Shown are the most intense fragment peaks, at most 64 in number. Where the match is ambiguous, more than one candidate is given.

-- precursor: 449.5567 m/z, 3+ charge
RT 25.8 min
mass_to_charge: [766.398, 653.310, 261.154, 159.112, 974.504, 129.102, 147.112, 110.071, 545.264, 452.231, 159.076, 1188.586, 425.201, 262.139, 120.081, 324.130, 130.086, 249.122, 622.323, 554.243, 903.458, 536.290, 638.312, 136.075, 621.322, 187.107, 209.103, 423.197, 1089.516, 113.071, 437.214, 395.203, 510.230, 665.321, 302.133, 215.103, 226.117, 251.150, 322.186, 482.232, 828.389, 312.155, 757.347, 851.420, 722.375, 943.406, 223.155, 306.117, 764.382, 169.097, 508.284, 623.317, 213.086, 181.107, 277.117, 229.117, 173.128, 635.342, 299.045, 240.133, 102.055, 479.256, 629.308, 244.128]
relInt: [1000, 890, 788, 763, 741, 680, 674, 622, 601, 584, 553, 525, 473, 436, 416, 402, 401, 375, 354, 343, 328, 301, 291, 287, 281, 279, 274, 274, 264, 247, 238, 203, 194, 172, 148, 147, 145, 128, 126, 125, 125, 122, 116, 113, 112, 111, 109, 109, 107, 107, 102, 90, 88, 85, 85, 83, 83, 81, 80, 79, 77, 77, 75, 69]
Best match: ASVDAHIVEYDK (very high)
Error: -2.3 ppm | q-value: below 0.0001 | Protein match: Glycoside hydrolase family 79 protein (SMACR_00213, A0A8S9A5L5) | Residues whose order the peaks leave open: none
Peak labels: 766.398 (y6) | 653.310 (y5) | 159.112 (SV-CO internal) | 974.504 (y8) | 129.102 (y1-H2O) | 147.112 (y1) | 110.071 (imm(H)) | 545.264 (y9++) | 452.231 (y7++) | 159.076 (b2) | 1188.586 (y10) | 425.201 (y3) | 262.139 (y2) | 324.130 (DAH internal) | 130.086 (y1-NH3) | 554.243 (y4) | 903.458 (y7) | 638.312 (y11++) | 136.075 (imm(Y)) | 187.107 (SV internal) | 209.103 (AH internal) | 423.197 (VDAH internal) | 1089.516 (y9) | 437.214 (DAHI internal) | 302.133 (SVD internal) | 215.103 (VD internal) | 251.150 (HI internal) | 322.186 (AHI internal) | 223.155 (HI-CO internal) | 169.097 (SV-H2O internal) | 181.107 (AH-CO internal) | 229.117 (VE internal) | 240.133 (b3-H2O) | 102.055 (imm(E)) | 479.256 (HIVE internal) | 629.308 (y11-H2O++) | 244.128 (y2-H2O)

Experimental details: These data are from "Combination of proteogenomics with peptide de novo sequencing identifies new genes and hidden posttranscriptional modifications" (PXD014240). Species of origin: Sordaria macrospora. Conditions of this sample: strain: R19027 (wild type); genotype: wild type; genome: PRJNA391581; material: mycelium; time: 7 days; medium: BMM liquid medium; method: trypsin digestion, pH 8. Protease: trypsin.